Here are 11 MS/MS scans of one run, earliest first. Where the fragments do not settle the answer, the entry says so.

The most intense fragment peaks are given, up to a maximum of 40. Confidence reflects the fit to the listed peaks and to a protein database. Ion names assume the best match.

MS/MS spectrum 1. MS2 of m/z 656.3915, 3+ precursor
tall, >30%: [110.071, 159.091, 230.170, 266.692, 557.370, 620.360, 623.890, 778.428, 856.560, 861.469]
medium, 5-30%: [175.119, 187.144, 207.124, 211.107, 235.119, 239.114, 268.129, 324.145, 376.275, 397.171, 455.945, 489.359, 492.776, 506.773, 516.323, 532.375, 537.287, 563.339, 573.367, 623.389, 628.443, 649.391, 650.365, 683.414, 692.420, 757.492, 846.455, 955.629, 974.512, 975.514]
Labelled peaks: 175.119: y1 | 757.492: y7 | 856.560: y8 | 955.629: y9 | 537.287: b3 | 650.365: b4 | 778.428: b5 | 506.773: b7++ | 110.071: imm H | 230.170: whole tag
Proposed peptide: (+229.16)-YSGLQPHVVVLVATVR (prob. 90%)
Molecular formula: C88[13C]4H152N23[15N]O23 | Theoretical neutral mass: 1966.1567 Da | Measured neutral mass: 1966.153 Da | Residues whose order the peaks leave open: Y1-G3, P6-H7, V10-V15

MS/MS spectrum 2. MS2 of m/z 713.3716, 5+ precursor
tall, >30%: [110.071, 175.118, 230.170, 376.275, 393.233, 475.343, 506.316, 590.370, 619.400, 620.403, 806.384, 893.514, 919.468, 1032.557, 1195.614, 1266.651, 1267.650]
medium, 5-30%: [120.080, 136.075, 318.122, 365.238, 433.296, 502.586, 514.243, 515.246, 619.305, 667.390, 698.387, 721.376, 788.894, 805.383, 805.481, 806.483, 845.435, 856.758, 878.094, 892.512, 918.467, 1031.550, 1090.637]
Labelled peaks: 376.275: y1 | 475.343: y2 | 590.370: y3 | 502.586: b8+++ | 788.894: b9++ | 845.435: b10++ | 878.094: b18+++ | 110.071: imm H | 120.080: imm F | 230.170: whole tag
Proposed peptide: (+229.16)-HFEQM(+15.99)K(+229.16)DDAIVC(+57.02)NIGHFDVEIDVK(+229.16) (prob. 90%)
Molecular formula: C149[13C]12H251N36[15N]3O47S2 | Theoretical neutral mass: 3561.8205 Da | Measured neutral mass: 3561.822 Da | Residues whose order the peaks leave open: H1-D8, V11-D18, V19-I21

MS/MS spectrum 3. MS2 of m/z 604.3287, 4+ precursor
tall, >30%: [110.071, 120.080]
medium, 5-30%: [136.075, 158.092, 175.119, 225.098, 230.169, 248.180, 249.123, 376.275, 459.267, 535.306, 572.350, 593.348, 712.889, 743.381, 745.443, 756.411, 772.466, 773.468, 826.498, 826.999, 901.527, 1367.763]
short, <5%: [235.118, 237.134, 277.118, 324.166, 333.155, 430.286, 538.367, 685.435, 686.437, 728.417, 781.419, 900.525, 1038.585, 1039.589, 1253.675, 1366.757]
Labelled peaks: 175.119: y1 | 1038.585: y6 | 712.889: y9++ | 158.092: y1-NH3 | 120.080: imm F | 136.075: imm Y | 230.169: whole tag | 1039.589: y6 isotope
Proposed peptide: (+229.16)-SFGNALGNC(+57.02)ILDK(+229.16)DYLR (prob. 60%)
Measured neutral mass: 2413.286 Da

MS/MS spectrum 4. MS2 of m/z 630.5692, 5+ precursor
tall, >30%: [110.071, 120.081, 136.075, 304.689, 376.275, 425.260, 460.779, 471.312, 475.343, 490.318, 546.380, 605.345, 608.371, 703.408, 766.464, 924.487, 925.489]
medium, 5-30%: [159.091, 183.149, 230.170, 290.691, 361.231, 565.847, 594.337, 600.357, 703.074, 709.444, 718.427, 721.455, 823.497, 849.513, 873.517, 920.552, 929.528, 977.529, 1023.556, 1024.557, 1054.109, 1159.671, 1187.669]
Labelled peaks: 376.275: y1 | 475.343: y2 | 546.380: y3 | 709.444: y4 | 766.464: y5 | 929.528: y6 | 873.517: y13++ | 471.312: b2 | 608.371: b3 | 304.689: b3++ | 721.455: b4 | 361.231: b4++ | 849.513: b5 | 425.260: b5++ | 920.552: b6 | 460.779: b6++ | 565.847: b8++ | 1054.109: b16++ | 703.074: b16+++ | 600.357: b9-H2O++ | 110.071: imm H | 136.075: imm Y | 159.091: imm W | 230.170: whole tag | 703.408: b16+++ isotope
Proposed peptide: (+229.16)-LQHIQAPLSWTLVRPHIYGYAVK(+229.16) (prob. 99%)
Molecular formula: C144[13C]8H236N36[15N]2O34 | Theoretical neutral mass: 3147.8115 Da | Measured neutral mass: 3147.810 Da | Residues whose order the peaks leave open: L1-Q2, P7-L8, S9-W10, T11-H16
Further peaks fit a co-eluting peptide: (+229.16)-LTYSTEVFLDGGK(+229.16) (3+, m/z 630.02): 490.318: y3 | 605.345: y4 | 718.427: y5 | 924.487: b6 | 1023.556: b7

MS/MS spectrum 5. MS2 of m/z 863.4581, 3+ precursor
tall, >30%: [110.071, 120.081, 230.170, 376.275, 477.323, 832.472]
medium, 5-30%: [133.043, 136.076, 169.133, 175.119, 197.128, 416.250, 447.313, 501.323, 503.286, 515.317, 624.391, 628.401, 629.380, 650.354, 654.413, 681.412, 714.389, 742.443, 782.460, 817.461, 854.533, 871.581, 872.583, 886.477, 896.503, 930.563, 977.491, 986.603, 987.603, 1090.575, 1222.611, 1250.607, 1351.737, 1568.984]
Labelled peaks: 376.275: y1 | 477.323: y2 | 624.391: y3 | 681.412: y4 | 782.460: y5 | 896.503: y6 | 501.323: b3 | 629.380: b4 | 817.461: b6 | 977.491: b7 | 1090.575: b8 | 1250.607: b9 | 1222.611: a9 | 120.081: imm F | 133.043: imm C(cam) | 230.170: whole tag
Proposed peptide: (+229.16)-TGIQTSC(+57.02)LC(+57.02)PVFVNTGFTK(+229.16) (prob. 99%)
Molecular formula: C109[13C]8H188N26[15N]2O33S2 | Theoretical neutral mass: 2587.3544 Da | Measured neutral mass: 2587.352 Da | Residues whose order the peaks leave open: T1-I3, T5-S6, P10-V13

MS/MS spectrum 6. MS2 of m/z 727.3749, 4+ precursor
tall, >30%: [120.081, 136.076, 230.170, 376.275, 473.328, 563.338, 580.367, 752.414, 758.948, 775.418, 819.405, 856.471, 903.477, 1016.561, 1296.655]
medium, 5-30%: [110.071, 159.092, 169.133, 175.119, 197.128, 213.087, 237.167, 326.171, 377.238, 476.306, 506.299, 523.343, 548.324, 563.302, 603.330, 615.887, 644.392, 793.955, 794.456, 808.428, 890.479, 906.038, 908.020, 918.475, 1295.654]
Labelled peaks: 376.275: y1 | 473.328: y2 | 237.167: y2++ | 644.392: y4 | 856.471: y6 | 377.238: b1 | 476.306: b2 | 563.338: b3 | 775.418: b5 | 903.477: b6 | 1016.561: b7 | 326.171: internal PVE | 120.081: imm F | 230.170: whole tag
Proposed peptide: (+229.16)-FVSPDQLPVEFGGTMTDPDGNPK(+229.16) (prob. 90%)
Molecular formula: C124[13C]8H202N28[15N]2O41S | Theoretical neutral mass: 2905.4574 Da | Measured neutral mass: 2905.470 Da | Residues whose order the peaks leave open: P4-D5, P8-D17, P18-D19, G20-N21

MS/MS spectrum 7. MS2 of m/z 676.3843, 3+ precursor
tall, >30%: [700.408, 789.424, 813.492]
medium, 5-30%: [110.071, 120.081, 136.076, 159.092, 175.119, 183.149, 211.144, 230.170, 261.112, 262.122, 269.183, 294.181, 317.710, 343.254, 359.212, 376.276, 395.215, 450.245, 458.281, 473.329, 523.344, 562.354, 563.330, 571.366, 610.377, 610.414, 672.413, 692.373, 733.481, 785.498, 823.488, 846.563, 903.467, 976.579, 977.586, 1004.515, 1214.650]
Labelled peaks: 175.119: y1 | 450.245: y3 | 563.330: y4 | 692.373: y5 | 789.424: y6 | 395.215: y6++ | 903.467: y7 | 1004.515: y8 | 1214.650: y10 | 359.212: b1 | 458.281: b2 | 571.366: b3 | 700.408: b4 | 813.492: b5 | 672.413: a4 | 785.498: a5 | 183.149: internal LP-CO | 211.144: internal LP | 120.081: imm F | 230.170: whole tag
Proposed peptide: (+229.16)-EVIELPLTNPELFQR (prob. 99%)
Molecular formula: C90[13C]4H152N21[15N]O27 | Theoretical neutral mass: 2026.1302 Da | Measured neutral mass: 2026.131 Da | Residues whose order the peaks leave open: P6-L7, F13-Q14

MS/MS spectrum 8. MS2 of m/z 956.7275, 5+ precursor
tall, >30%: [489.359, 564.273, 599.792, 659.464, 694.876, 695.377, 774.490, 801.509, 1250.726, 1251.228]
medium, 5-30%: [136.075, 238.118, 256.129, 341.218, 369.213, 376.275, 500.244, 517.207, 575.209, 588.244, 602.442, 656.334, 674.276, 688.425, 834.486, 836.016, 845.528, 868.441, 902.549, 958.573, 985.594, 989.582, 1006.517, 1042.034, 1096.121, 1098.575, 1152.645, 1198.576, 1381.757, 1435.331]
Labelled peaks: 958.573: y6 | 836.016: y10++ | 1096.121: y14++ | 1250.726: y17++ | 500.244: b7++ | 564.273: b8++ | 1198.576: b9 | 599.792: b9++ | 656.334: b10++ | 238.118: internal PTG-H2O | 256.129: internal PTG | 341.218: internal LNL | 369.213: internal LPTG | 136.075: imm Y | 1251.228: y17++ isotope
Proposed peptide: (+229.16)-HLEGMSDQAIMELNLPTGIPIVYELDQNLK(+229.16)PTK(+229.16)PMR (prob. 60%)
Measured neutral mass: 4778.601 Da

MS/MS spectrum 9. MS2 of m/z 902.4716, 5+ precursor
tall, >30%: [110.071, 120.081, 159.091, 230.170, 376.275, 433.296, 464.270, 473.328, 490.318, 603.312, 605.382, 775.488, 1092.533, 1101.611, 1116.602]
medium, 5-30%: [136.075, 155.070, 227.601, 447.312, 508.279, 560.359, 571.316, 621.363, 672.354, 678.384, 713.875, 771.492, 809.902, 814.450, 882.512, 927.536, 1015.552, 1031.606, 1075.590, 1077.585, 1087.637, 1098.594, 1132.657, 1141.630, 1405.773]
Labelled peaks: 376.275: y1 | 433.296: y2 | 490.318: y3 | 1075.590: y9 | 1077.585: y19++ | 508.279: b2 | 621.363: b3 | 678.384: b4 | 1092.533: b8 | 110.071: imm H | 120.081: imm F | 230.170: whole tag
Proposed peptide: (+229.16)-FMIGNGENLVDFTFVENVVHGHILAAEHLSQDAALGGK(+229.16) (prob. 60%)
Measured neutral mass: 4507.322 Da
Further peaks fit a co-eluting peptide: (+229.16)-EEVVTIDTWMQGLLK(+229.16)PTC(+57.02)LYGQLPK(+229.16) (4+, m/z 902.50): 473.328: y2 | 771.492: y5 | 1015.552: b7 | 1116.602: b8 | 1405.773: y10

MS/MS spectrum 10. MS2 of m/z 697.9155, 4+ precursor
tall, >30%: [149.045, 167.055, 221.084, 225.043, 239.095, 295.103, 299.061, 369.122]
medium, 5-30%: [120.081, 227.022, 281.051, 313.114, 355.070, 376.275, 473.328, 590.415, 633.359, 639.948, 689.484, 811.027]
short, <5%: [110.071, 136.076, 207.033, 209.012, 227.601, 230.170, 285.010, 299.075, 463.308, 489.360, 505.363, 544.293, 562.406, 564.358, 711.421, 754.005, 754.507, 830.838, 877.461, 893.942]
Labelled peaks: 376.275: y1 | 473.328: y2 | 633.359: y3 | 505.363: b5++ | 590.415: b7++ | 639.948: b8++ | 689.484: b9++ | 754.005: b10++ | 811.027: b11++ | 120.081: imm F | 230.170: whole tag | 754.507: b10++ isotope
Proposed peptide: (+229.16)-VK(+229.16)LPIIGVVENMSGFIC(+57.02)PK(+229.16) (prob. 90%)
Molecular formula: C120[13C]12H221N26[15N]3O31S2 | Theoretical neutral mass: 2787.6363 Da | Measured neutral mass: 2787.633 Da | Residues whose order the peaks leave open: V1-I5, I6-G7, M12-I16

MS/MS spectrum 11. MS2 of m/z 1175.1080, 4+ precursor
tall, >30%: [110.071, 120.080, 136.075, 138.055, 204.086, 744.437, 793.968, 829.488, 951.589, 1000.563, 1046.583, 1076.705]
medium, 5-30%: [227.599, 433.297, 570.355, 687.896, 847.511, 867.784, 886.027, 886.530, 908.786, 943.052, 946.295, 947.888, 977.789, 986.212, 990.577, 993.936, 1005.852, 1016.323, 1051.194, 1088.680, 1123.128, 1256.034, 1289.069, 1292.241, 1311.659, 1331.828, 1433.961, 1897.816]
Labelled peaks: 433.297: y2 | 570.355: y3 | 1311.659: y9 | 687.896: b9++ | 744.437: b10++ | 793.968: b11++ | 829.488: b12++ | 886.027: b13++ | 943.052: b14++ | 1000.563: b15++ | 110.071: imm H | 120.080: imm F | 136.075: imm Y | 886.530: b13++ isotope
Proposed peptide: (+229.16)-AAIC(+57.02)SGK(+229.16)VEIVAINDPFIDLNYMVYMFQYDSTHGK(+229.16) (prob. 90%)
Molecular formula: C205[13C]12H333N46[15N]3O60S3 | Theoretical neutral mass: 4696.3988 Da | Measured neutral mass: 4696.403 Da | Residues whose order the peaks leave open: A1-E9, P16-M26, F27-T32, G34-K35

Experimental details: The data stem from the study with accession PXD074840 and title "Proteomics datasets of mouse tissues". Derived from Mus musculus. Tissue-resolved proteome and N-glycoproteome atlas of adult male and female C57BL/6N mice across many tissues. Each tissue was analysed as a TMT 11-plex set of five males and five females plus a pooled reference. Sample details: strain: C57BL/6N; sex: male and female mixed in TMT set. Proteins were cut into peptides with trypsin. MS instrument: Orbitrap Exploris 240 | fragmentation: HCD.